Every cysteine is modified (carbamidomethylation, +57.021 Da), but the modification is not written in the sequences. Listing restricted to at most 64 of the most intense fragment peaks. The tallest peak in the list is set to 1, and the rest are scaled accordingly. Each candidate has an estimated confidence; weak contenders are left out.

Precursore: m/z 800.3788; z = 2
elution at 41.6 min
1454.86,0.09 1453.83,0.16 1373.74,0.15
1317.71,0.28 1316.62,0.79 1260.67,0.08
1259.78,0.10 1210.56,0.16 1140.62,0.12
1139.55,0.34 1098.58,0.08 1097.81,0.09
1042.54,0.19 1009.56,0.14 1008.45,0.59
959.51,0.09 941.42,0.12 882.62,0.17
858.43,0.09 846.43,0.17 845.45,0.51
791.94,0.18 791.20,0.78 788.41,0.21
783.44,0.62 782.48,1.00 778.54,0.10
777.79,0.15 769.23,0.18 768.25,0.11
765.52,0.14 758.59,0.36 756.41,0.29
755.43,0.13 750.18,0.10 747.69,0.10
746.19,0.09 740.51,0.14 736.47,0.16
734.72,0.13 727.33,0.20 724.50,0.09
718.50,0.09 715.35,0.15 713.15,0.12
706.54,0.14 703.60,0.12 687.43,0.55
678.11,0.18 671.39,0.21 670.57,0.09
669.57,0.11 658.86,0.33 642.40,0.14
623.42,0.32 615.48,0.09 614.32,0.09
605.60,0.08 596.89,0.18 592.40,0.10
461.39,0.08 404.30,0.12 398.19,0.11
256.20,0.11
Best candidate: ILYAMYSSGNTHDK, 0.99
Modified residues: none; Elemental formula: C70H106N18O23S; Calculated mass: 1598.7399 Da; Measured neutral mass: 1598.743 Da
Annotated peaks: 791.20 (prec-18^2), 1008.45 (y9), 687.43 (y12^2), 845.45 (y8), 758.59 (y7), 1139.55 (y10), 671.39 (y6), 846.43 (y8 M+1), 1453.83 (b13), 1210.56 (y11), 1373.74 (y12), 1009.56 (y9 M+1), 755.43 (b6), 1140.62 (y10 M+1), 592.40 (b5), 614.32 (y5), 1454.86 (b13 M+1), 461.39 (b4)

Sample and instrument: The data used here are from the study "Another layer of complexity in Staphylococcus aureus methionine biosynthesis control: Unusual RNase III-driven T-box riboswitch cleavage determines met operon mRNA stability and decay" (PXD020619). The analysed material came from Staphylococcus aureus subsp. aureus str. Newman. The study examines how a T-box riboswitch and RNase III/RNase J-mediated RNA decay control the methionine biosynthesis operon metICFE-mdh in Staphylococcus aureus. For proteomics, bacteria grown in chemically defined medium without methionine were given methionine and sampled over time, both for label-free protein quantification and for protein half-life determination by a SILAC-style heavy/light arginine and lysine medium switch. Sample conditions: strain: Newman; material: cells; medium: chemically defined medium without methionine; treatment: methionine addition after methionine deprivation; dose: 10 mM methionine; time: 60 min after methionine addition; method: Orbitrap Elite, label-free. Proteolysis was carried out with trypsin. The spectra were recorded with CID fragmentation. The fragment scans are low resolution (about ±0.5 m/z).